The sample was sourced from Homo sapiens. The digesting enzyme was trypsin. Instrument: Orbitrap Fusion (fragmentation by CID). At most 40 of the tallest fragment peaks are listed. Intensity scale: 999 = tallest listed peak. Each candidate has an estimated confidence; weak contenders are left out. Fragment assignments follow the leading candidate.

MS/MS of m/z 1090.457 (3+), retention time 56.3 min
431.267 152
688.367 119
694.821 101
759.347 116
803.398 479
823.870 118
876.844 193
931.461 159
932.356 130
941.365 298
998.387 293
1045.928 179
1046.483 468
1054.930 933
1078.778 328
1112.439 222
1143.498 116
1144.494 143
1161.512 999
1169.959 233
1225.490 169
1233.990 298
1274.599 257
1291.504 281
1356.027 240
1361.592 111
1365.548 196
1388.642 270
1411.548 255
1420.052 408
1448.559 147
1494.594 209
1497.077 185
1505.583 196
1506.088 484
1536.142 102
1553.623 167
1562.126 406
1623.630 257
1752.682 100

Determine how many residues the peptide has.
A total of 27 residues.

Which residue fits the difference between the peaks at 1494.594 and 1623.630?
Peak-to-peak difference 129.036; matches glutamate (E), residue mass 129.043.

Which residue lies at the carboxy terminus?
Lysine, written K.

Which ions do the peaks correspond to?
ion	m/z
y_4	431.267
y_6	688.367
y_7	803.398
y_8	931.461
y_9	1046.483
y_10	1161.512
y_11	1274.599
y_12	1388.642
y_12^2	694.821
y_13^2	759.347
y_14^2	823.870
b_11	1365.548
b_12	1494.594
b_13	1623.630
b_14	1752.682
b_14^2	876.844
b_15^2	941.365
b_16^2	998.387
b_17^2	1054.930
b_18^2	1112.439
b_19^2	1169.959
b_20^2	1233.990
b_21^2	1291.504
b_22^2	1356.027
b_23^2	1420.052
b_24^2	1448.559
b_25^2	1505.583
b_26^2	1562.126
y_10-H2O	1143.498
y_10-NH3	1144.494
b_15-H2O^2	932.356
b_17-H2O^2	1045.928
b_23-NH3^2	1411.548
b_25-NH3^2	1497.077
b_26-NH3^2	1553.623
b_25^2 isotope	1506.088

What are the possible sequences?
  KFVEEEDDDEEEEEENLDDQDEQGNLK	near certain, 99%

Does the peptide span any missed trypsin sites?
The count is 1, after K1.